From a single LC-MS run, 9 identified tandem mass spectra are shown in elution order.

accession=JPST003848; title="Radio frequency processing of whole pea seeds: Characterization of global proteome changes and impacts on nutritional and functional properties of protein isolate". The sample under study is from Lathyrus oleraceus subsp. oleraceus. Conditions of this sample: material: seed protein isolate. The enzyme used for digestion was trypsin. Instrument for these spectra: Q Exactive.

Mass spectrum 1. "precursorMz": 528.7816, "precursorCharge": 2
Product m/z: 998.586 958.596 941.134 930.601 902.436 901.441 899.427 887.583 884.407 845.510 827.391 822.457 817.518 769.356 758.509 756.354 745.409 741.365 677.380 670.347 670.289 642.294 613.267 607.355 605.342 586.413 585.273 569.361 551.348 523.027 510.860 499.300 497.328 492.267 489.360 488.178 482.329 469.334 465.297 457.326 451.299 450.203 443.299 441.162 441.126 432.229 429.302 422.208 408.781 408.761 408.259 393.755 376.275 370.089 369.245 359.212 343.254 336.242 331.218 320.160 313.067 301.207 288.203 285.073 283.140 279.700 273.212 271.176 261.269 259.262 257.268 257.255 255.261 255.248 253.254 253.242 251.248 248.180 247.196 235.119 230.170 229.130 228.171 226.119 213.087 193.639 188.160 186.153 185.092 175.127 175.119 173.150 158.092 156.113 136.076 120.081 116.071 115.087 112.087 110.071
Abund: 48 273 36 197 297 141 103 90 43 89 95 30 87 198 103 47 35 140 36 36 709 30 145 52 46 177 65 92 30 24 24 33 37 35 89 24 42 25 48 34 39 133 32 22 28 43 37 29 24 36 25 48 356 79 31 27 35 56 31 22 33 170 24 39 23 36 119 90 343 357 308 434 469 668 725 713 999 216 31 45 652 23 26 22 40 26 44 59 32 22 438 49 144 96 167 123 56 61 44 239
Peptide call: [+229.1629]-AC[+45.9877]YGVLR
Est. probability: 90%
Interpreted peaks: b4 = 670.289 | whole tag = 230.170 | y1 = 175.119 | b5 = 769.356 | b1 = 301.207 | imm(Y) = 136.076 | b3 = 613.267 | y1-NH3 = 158.092 | a5 = 741.365 | b2 = 450.203 | a1 = 273.212 | y2-NH3 = 271.176 | a3 = 585.273 | y5 = 607.355 | y6 = 756.354 | imm(R-NH3) = 112.087 | a4 = 642.294 | a2 = 422.208 | y2 = 288.203

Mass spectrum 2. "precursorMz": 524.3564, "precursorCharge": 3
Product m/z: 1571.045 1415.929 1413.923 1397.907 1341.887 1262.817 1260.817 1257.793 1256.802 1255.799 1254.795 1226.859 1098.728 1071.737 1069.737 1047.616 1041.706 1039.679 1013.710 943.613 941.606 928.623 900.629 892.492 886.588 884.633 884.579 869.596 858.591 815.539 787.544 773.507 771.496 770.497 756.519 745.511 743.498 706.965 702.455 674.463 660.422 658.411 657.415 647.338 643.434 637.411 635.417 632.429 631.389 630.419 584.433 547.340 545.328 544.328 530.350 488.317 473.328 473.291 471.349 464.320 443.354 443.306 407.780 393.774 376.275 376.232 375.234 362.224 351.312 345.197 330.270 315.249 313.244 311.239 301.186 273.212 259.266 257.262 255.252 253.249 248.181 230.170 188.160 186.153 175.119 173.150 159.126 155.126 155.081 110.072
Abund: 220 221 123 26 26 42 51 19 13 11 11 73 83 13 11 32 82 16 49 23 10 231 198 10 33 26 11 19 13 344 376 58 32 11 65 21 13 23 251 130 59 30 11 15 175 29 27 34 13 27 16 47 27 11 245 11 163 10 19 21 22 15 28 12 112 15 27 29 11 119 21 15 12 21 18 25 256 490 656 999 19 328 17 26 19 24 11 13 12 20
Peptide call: [+229.1629]-DK[+229.1629]IILGPK[+229.1629]
Est. probability: 99%
Interpreted peaks: a3 = 787.544 | b3 = 815.539 | whole tag = 230.170 | b2 = 702.455 | y3 = 530.350 | b4 = 928.623 | precursor = 1571.045 | a4 = 900.629 | y4 = 643.434 | y2 = 473.328 | a2 = 674.463 | b1 = 345.197 | y1 = 376.275 | b6 = 1098.728 | b5 = 1041.706 | y7 = 1226.859 | y5 = 756.519 | a5 = 1013.710 | y6 = 869.596 | internal K[+229.1629]II = 584.433

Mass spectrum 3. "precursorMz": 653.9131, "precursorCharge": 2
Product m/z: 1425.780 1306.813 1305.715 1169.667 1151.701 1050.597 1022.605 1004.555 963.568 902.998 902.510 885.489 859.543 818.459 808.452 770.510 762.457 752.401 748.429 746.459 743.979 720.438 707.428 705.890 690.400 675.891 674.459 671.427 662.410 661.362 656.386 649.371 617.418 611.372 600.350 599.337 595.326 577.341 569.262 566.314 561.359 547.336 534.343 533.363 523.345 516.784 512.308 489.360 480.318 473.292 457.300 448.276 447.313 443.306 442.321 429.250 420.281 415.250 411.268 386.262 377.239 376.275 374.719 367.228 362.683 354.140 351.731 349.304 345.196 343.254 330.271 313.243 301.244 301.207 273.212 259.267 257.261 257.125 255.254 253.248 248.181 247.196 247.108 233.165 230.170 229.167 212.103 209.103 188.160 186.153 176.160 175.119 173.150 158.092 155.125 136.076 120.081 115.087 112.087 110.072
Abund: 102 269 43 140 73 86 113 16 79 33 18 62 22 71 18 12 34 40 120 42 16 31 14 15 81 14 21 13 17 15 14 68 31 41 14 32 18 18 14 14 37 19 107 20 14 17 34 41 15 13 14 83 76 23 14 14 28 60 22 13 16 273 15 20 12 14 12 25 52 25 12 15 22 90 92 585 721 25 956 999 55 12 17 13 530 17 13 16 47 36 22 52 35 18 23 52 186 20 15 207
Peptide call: [+229.1629]-AFIEQLK[+229.1629]
Est. probability: 90%
Interpreted peaks: whole tag = 230.170 | y1 = 376.275 | precursor = 1306.813 | imm(F) = 120.081 | a1 = 273.212 | b1 = 301.207 | b2 = 448.276 | b4 = 690.400 | b5 = 818.459 | y4 = 746.459 | y2 = 489.360 | b3 = 561.359 | y3 = 617.418 | a2 = 420.281 | y5 = 859.543 | a3 = 533.363 | a4 = 662.410

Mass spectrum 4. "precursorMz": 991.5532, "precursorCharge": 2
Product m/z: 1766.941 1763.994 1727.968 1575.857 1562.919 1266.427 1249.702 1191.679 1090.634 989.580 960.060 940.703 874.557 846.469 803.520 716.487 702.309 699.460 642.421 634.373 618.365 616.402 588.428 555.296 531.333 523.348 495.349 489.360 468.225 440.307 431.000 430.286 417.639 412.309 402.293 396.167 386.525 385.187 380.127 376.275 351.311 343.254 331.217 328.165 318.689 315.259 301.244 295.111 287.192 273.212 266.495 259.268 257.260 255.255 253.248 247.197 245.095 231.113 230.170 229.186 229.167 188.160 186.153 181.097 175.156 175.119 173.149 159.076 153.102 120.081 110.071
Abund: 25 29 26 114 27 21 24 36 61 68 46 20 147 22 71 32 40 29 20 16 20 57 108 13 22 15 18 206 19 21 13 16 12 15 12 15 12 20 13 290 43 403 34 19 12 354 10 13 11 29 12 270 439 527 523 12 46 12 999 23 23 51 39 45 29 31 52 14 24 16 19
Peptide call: [+229.1629]-LPM[+15.9949]FGTTDASQVLK[+229.1629]
Est. probability: 99%
Interpreted peaks: whole tag = 230.170 | b1 = 343.254 | a1 = 315.259 | y1 = 376.275 | y2 = 489.360 | y6 = 874.557 | y13-CH4SO = 1575.857 | y3 = 588.428 | y5 = 803.520 | y7 = 989.580 | y8 = 1090.634 | y9 = 1191.679 | y4 = 716.487 | y4-NH3 = 699.460 | b2 = 440.307 | imm(F) = 120.081 | a2 = 412.309 | b3-CH4SO = 523.348

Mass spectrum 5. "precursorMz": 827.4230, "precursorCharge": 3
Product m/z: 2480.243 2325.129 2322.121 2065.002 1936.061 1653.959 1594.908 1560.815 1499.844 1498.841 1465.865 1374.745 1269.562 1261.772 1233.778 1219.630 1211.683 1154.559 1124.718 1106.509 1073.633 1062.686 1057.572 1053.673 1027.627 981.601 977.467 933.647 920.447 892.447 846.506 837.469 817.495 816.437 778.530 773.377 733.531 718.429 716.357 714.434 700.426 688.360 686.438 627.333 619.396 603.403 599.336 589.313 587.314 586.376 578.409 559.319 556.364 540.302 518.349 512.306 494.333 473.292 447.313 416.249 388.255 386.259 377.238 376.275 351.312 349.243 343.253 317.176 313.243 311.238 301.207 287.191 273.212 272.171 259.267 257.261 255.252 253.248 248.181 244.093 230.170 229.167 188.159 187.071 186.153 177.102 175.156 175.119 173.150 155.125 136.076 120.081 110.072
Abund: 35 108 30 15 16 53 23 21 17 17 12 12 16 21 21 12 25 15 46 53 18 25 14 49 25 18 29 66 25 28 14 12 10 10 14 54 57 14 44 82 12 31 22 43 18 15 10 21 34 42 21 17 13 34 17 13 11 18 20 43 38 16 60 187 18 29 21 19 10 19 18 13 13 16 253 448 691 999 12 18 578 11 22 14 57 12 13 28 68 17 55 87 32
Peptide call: [+229.1629]-WGNEGFGEYC[+45.9877]ESLK[+229.1629]K[+229.1629]
Est. probability: 90%
Interpreted peaks: whole tag = 230.170 | y1 = 376.275 | imm(F) = 120.081 | y4 = 933.647 | y2 = 733.531 | imm(Y) = 136.076 | b5 = 773.377 | b8 = 1106.509 | b4 = 716.357 | b1 = 416.249 | a1 = 388.255 | precursor = 2480.243 | b3 = 587.314 | a4 = 688.360 | b7 = 977.467 | a6 = 892.447 | y6 = 1211.683 | y5 = 1062.686 | b6 = 920.447 | y9 = 1560.815 | a3 = 559.319 | b9 = 1269.562 | y14 = 2065.002 | y7 = 1374.745

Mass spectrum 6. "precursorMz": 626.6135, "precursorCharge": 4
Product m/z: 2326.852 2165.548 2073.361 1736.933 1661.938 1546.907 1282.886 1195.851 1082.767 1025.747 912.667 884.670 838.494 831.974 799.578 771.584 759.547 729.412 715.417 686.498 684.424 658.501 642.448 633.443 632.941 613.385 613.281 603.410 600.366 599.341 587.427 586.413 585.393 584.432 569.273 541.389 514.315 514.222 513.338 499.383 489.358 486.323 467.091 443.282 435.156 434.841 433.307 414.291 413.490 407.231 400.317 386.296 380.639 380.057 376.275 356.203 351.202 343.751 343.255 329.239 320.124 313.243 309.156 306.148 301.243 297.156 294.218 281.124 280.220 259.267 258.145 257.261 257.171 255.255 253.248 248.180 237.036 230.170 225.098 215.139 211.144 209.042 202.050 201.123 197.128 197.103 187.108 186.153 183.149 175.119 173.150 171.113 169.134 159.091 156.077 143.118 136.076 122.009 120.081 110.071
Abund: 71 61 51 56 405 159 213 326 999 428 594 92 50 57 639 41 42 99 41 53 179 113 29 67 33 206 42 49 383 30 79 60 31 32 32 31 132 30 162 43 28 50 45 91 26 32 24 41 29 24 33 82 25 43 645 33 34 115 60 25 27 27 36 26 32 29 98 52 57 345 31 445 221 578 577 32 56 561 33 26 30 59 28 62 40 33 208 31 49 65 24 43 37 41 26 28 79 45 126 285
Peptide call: [+229.1629]-K[+229.1629]VLLLGLSC[+45.9877]DDLESHK[+229.1629]
Est. probability: 90%
Interpreted peaks: b6 = 1082.767 | y1 = 376.275 | b3 = 799.578 | b4 = 912.667 | whole tag = 230.170 | b5 = 1025.747 | b11 = 1661.938 | y3 = 600.366 | b7 = 1195.851 | imm(H) = 110.071 | y2^2+ = 257.171 | b8 = 1282.886 | y2 = 513.338 | b10 = 1546.907 | b2^2+ = 343.751 | a2 = 658.501 | y4 = 729.412 | b1^2+ = 294.218 | a4 = 884.670 | b1 = 587.427 | internal LS = 201.123 | internal SC[+45.9877]-CO = 209.042 | internal SC[+45.9877] = 237.036 | b2 = 686.498 | internal SC[+45.9877]DD = 467.091 | internal LG = 171.113 | internal C[+45.9877]DD = 380.057 | a3 = 771.584 | internal SH = 225.098 | y4-H2O^2+ = 356.203 | b8-H2O^2+ = 632.941 | internal SH-CO = 197.103 | internal GLS = 258.145 | internal LG-CO = 143.118

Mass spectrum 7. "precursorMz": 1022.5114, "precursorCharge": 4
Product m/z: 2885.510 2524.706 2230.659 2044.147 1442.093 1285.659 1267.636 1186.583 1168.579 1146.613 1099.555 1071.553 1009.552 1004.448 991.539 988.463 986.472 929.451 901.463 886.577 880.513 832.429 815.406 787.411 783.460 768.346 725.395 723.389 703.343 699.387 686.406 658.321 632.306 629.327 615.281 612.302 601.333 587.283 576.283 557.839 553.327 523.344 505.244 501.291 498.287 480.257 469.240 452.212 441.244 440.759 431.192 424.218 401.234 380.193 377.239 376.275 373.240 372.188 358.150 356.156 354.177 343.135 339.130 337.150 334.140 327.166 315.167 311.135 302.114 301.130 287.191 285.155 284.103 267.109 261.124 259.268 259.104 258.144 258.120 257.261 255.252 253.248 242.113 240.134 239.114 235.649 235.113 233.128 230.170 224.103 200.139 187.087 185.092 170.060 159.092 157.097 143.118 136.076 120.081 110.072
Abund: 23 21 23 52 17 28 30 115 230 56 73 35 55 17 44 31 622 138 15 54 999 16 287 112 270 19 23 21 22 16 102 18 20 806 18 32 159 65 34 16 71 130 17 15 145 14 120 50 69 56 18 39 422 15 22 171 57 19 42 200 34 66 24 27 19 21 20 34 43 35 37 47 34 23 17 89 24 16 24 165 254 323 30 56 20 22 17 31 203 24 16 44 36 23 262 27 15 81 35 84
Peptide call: [+229.1629]-GNPMWNGLSVPSGNLYAWDSTSTYIHEPPYFK[+229.1629]
Est. probability: 99%
Interpreted peaks: y5 = 880.513 | b4 = 629.327 | b7 = 986.472 | b2 = 401.234 | b5 = 815.406 | y4 = 783.460 | imm(W) = 159.092 | b9-H2O = 1168.579 | whole tag = 230.170 | internal PSGN = 356.156 | y1 = 376.275 | a4 = 601.333 | b3 = 498.287 | b6 = 929.451 | y2 = 523.344 | internal PSGNL = 469.240 | b9 = 1186.583 | a5 = 787.411 | y3 = 686.406 | imm(H) = 110.072 | imm(Y) = 136.076 | b8 = 1099.555 | a2 = 373.240 | y7 = 1146.613 | internal GLS-H2O = 240.134 | y5^2+ = 440.759 | y6 = 1009.552 | internal NGL = 285.155 | y6-H2O = 991.539 | internal WD = 302.114 | internal WNG = 358.150 | b1 = 287.191 | internal PS = 185.092 | internal WN = 301.130 | a8 = 1071.553 | imm(F) = 120.081 | b4-NH3 = 612.302 | internal PY-CO = 233.128 | internal PSG = 242.113 | b10 = 1285.659 | internal PS-CO = 157.097 | internal SGN = 259.104 | internal PSG-H2O = 224.103 | internal HE = 267.109 | internal PSGNLY = 632.306 | internal HE-CO = 239.114 | internal NGLS = 372.188 | internal PPYF = 505.244 | internal PY = 261.124 | internal GLS = 258.144 | internal IHE = 380.193

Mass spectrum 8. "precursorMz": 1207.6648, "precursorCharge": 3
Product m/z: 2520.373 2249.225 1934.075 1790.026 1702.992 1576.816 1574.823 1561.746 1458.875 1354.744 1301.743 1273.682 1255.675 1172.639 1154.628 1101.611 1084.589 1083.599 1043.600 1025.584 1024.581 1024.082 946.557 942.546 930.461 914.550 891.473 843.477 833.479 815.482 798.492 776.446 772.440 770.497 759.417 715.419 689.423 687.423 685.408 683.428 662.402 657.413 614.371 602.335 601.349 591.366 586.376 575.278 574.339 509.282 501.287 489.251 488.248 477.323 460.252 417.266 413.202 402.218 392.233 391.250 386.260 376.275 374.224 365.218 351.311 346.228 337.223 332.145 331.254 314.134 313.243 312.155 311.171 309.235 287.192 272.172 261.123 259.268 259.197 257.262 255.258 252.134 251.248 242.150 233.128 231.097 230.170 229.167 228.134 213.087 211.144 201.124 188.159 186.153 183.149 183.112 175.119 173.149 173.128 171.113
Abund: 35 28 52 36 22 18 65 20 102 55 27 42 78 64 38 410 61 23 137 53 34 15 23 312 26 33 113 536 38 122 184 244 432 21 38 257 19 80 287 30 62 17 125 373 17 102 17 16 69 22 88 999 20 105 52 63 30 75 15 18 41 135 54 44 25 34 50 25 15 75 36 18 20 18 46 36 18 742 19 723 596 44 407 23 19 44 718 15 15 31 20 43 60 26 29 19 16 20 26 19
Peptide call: [+229.1629]-GSDILGAVTETVSDIGSSMIK[+229.1629]PIDNANTK[+229.1629]
Est. probability: 99%
Interpreted peaks: b3 = 489.251 | whole tag = 230.170 | b7 = 843.477 | b6 = 772.440 | y8 = 1101.611 | b4 = 602.335 | b8 = 942.546 | b5 = 715.419 | y5 = 776.446 | b9 = 1043.600 | y1 = 376.275 | a7 = 815.482 | y6 = 891.473 | y2 = 477.323 | y9 = 1458.875 | y3 = 591.366 | a5 = 687.423 | b11-H2O = 1255.675 | internal TET-H2O = 314.134 | y3-NH3 = 574.339 | b14 = 1574.823 | b10 = 1172.639 | y4 = 662.402 | y8-NH3 = 1084.589 | b12-H2O = 1354.744 | b2 = 374.224 | b9-H2O = 1025.584 | y14 = 1934.075 | b1 = 287.192 | internal TE = 231.097 | internal VT = 201.124 | b11 = 1273.682 | y5-NH3 = 759.417 | b10-H2O = 1154.628 | y12 = 1790.026 | b21 = 2520.373 | y15^2+ isotope = 1024.581 | a2 = 346.228 | a8 = 914.550 | internal TE-H2O = 213.087 | internal K[+229.1629]PID = 683.428 | internal PI-CO = 183.149 | y17 = 2249.225 | internal VT-CO = 173.128 | internal TET = 332.145 | y8-H2O = 1083.599 | internal LGA = 242.150 | y11 = 1702.992 | internal PI = 211.144 | a1 = 259.197 | internal SMIK[+229.1629] = 689.423 | internal VT-H2O = 183.112 | internal LG = 171.113 | y15^2+ = 1024.082 | internal GAV = 228.134

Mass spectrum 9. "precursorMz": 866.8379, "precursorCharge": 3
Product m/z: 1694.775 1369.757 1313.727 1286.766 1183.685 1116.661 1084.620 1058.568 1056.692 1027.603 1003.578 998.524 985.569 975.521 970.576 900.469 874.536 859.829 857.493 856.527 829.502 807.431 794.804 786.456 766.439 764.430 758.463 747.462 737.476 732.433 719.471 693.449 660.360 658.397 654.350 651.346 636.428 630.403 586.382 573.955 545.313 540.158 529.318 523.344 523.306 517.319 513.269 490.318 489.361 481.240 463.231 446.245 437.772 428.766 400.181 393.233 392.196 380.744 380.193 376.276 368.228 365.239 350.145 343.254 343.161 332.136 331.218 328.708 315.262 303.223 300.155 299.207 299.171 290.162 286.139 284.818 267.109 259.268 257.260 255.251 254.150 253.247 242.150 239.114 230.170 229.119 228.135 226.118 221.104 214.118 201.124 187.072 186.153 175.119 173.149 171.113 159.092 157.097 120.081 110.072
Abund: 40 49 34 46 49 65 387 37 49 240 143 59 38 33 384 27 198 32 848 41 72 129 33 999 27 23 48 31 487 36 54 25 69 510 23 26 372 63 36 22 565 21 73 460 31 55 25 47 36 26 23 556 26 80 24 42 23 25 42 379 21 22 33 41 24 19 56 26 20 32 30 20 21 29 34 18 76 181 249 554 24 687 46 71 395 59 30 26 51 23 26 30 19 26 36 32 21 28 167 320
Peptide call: [+229.1629]-TDVIQALGGVEGILEHTLFK[+229.1629]
Est. probability: 99%
Interpreted peaks: b5 = 786.456 | b6 = 857.493 | b3 = 545.313 | b2 = 446.245 | b4 = 658.397 | y4 = 737.476 | y2 = 523.344 | whole tag = 230.170 | b9 = 1084.620 | b7 = 970.576 | y1 = 376.276 | y3 = 636.428 | imm(H) = 110.072 | b8 = 1027.603 | y5 = 874.536 | imm(F) = 120.081 | y6 = 1003.578 | y5-H2O^2+ = 428.766 | internal EH = 267.109 | a6 = 829.502 | internal HT = 239.114 | y7 = 1116.661 | a4 = 630.403 | internal VE = 229.119 | b1 = 331.218 | a3 = 517.319 | y4-H2O = 719.471 | internal HT-H2O = 221.104 | b10 = 1183.685 | b12 = 1369.757 | a5 = 758.463 | internal IQ = 242.150 | y9 = 1286.766 | internal LEH = 380.193 | y5-H2O = 856.527 | y6-H2O = 985.569 | internal GVE = 286.139 | internal LG = 171.113 | a1 = 303.223 | internal EGI = 300.155 | internal EG = 187.072 | internal LGG = 228.135 | internal GV = 157.097 | y5^2+ = 437.772 | internal LEHT = 481.240 | internal VE-CO = 201.124 | internal GGVE = 343.161 | internal GGV = 214.118 | internal ALGG = 299.171